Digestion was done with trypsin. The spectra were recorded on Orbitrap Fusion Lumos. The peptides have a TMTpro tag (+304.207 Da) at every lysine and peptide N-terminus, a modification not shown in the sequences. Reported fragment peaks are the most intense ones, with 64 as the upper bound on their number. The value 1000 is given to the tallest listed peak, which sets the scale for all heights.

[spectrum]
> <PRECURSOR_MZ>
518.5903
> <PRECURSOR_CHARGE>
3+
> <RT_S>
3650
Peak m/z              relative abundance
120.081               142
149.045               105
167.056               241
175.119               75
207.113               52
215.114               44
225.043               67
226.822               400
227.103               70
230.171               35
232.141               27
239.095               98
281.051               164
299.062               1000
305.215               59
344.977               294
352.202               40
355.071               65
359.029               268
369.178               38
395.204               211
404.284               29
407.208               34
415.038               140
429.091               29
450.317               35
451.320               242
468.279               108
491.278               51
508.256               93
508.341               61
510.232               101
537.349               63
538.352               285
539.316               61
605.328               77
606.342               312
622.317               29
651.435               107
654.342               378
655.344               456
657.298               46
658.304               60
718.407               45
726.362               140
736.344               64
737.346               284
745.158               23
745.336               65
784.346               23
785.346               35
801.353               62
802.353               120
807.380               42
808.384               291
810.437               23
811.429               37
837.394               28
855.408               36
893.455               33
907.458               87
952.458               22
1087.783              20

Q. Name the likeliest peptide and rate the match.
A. YADVGSFDYGR (very strong, 99%)

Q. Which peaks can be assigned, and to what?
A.
m/z 654.342: b(3)
m/z 395.204: y(3)
m/z 120.081: F immonium
m/z 468.279: b(1)
m/z 510.232: y(4)
m/z 175.119: y(1)
m/z 801.353: y(7)
m/z 539.316: b(2)
m/z 305.215: intact tag
m/z 657.298: y(5)
m/z 215.114: y(2)-17
m/z 232.141: y(2)
m/z 810.437: b(5)

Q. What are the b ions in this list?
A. b1, b2, b3 and b5.

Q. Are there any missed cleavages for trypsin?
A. No, none.